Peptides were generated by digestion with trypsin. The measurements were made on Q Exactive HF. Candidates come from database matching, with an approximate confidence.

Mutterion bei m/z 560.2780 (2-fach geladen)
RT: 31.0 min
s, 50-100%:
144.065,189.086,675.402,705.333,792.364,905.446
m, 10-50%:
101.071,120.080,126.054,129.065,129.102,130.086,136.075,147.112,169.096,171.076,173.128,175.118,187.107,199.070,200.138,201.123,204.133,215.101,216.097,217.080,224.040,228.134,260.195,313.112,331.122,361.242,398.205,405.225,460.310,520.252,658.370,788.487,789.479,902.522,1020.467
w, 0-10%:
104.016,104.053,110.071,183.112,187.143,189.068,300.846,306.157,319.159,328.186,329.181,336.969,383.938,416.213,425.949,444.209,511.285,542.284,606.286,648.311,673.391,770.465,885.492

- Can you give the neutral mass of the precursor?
  The calculation (m/z − 1.00728) × 2 returns 1118.541 Da.

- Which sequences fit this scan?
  {"VDLSGQDVMR": "secure"}

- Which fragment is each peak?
  175.118,y1 +R
306.157,y2 +M
405.225,y3 +V
520.252,y4 +D
648.311,y5 +Q
705.333,y6 +G
792.364,y7 +S
905.446,y8 +L
1020.467,y9 +D
215.101,b2 +VD
328.186,b3 +L
187.107,a2
101.071,imm Q
104.053,imm M